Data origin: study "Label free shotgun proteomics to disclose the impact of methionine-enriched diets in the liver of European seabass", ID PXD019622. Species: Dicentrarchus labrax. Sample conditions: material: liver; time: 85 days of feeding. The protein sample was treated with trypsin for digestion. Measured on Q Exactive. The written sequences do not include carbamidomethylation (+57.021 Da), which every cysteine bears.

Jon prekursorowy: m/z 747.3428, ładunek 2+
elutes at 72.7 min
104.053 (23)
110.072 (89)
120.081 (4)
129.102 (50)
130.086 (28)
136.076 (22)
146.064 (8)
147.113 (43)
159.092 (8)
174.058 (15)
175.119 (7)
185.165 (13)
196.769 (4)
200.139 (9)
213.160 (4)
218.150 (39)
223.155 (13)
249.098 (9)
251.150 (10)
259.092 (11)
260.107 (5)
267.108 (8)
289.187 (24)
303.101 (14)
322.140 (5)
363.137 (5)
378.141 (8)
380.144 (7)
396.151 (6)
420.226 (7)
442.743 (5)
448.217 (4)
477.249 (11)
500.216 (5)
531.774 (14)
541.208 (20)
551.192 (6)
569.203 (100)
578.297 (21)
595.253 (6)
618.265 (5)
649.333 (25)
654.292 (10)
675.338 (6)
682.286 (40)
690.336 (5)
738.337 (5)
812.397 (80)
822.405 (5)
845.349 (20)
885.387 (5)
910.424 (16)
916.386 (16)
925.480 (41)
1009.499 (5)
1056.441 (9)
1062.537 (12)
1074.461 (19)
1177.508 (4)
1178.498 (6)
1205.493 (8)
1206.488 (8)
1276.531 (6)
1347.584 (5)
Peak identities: y1 +K at 147.113, y2 +A at 218.150, y3 +A at 289.187, y4 +M at 420.226, y5 +G at 477.249, y6 +T at 578.297, y7 +A at 649.333, y8 +Y at 812.397, y9 +I at 925.480, y10 +H at 1062.537, y10++ at 531.774, b1 +[Acetyl]-M at 174.058, b2 +E at 303.101, b4 +EH at 569.203, b5 +I at 682.286, b6 +Y at 845.349, b7 +A at 916.386, b9 +TG at 1074.461, b10 +M at 1205.493, b11 +A at 1276.531, y1-H2O at 129.102, y1-NH3 at 130.086, y2-H2O at 200.139, b4-H2O at 551.192, b8-H2O++ at 500.216, b9-H2O at 1056.441, a1 at 146.064, a4 at 541.208, a5 at 654.292, a10 at 1177.508, precursor-H2O++ at 738.337, int(HI-CO) at 223.155, int(EH-H2O) at 249.098, int(HI) at 251.150, int(EE) at 259.092, int(GMA) at 260.107, int(EH) at 267.108, int(EEH-H2O) at 378.141, int(EEH) at 396.151, imm M at 104.053, imm H at 110.072, imm Y at 136.076, b10 iso1 at 1206.488
Possible sequences:
#1 [Acetyl]-MEEHIYATGMAAK [almost certain, 99%]
Modified residues: acetylation on the N-terminus
Formula: C64H100N16O21S2
Monoisotopic mass: 1492.6690 Da
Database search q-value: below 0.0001
Observed mass: 1492.671 Da
Residues whose order the peaks leave open: none